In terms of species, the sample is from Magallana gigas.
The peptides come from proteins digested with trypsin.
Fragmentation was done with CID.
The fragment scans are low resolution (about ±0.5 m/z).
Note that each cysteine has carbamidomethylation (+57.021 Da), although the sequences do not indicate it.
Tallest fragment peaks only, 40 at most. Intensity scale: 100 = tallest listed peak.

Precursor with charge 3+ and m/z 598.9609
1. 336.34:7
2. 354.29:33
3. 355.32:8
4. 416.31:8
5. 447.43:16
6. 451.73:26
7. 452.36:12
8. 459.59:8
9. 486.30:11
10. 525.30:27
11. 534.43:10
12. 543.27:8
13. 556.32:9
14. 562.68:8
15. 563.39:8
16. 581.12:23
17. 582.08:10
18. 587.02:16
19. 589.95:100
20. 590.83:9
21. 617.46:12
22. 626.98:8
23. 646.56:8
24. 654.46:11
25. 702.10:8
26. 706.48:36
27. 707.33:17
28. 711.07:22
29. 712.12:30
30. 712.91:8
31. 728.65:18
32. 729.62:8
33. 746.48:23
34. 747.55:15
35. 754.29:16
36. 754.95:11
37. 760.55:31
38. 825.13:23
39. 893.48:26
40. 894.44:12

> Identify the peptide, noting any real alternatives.
TREGVQCAFEELVEK (confidence 99%)

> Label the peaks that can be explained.
b10++ = 589.95; b13++ = 760.55; b9++ or b5-H2O+ = 525.30; b8++ = 451.73; y7+ = 893.48; b14++ = 825.13; y6+ = 746.48; b12++ = 711.07; y7++ = 447.43; y5+ = 617.46; y7+ M+1 = 894.44; b11++ or b6-NH3+ = 654.46; y9++ = 562.68; y10++ = 626.98; b5+ = 543.27; b12-H2O++ = 702.10; b6++ = 336.34

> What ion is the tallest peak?
For m/z 589.95, the assignment is b10++: the first 10 residues (TREGVQCAFE), charge 2+.

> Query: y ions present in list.
y5, y6, y7, y9 and y10.